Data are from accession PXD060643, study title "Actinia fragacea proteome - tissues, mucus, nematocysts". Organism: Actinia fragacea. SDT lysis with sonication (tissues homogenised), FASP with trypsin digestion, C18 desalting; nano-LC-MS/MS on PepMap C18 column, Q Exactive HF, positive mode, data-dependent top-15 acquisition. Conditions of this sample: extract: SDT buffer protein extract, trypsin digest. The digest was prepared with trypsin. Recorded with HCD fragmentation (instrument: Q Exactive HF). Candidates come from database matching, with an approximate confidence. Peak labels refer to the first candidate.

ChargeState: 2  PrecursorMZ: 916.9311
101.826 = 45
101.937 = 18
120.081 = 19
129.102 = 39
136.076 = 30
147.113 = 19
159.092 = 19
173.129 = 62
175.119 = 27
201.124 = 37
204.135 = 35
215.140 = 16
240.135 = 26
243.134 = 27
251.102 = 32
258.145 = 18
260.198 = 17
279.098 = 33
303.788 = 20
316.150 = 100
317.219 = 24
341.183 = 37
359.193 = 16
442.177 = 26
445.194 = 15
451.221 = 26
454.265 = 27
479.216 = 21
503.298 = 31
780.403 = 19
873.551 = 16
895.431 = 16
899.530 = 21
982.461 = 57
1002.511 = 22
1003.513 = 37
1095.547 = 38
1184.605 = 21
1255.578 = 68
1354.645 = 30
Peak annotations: {"147.113": "y1 +K", "204.135": "y2 +G", "317.219": "y3 +L", "503.298": "y4 +W", "780.403": "y6 +NY", "895.431": "y7 +D", "982.461": "y8 +S", "1095.547": "y9 +I", "1255.578": "y10 +C[Carbamidomethyl]", "1354.645": "y11 +V", "201.124": "b2 +SI", "316.150": "b3 +D", "479.216": "b4 +Y", "129.102": "y1-H2O", "173.129": "a2", "451.221": "a4", "251.102": "int DY-CO", "279.098": "int DY", "136.076": "imm Y", "159.092": "imm W"}
Proposed sequence: SIDYVC[Carbamidomethyl]ISDNYWLGK
Posterior probability: 99%
Mods: carbamidomethylation on C6 | Molecular formula: C83H121N19O26S | Calculated mass: 1831.8451 Da | Precursor error: +1.4 ppm | Matched intensity: 61% | Bonds covered: 12 of 14 | Protein match: Cytosolic non-specific dipeptidase-like isoform X1 (LOC116307316, A0A6P8J1E9) | Location: 189-203 | Measured neutral mass: 1831.848 Da | Order taken from the database: S1-I2, N10-Y11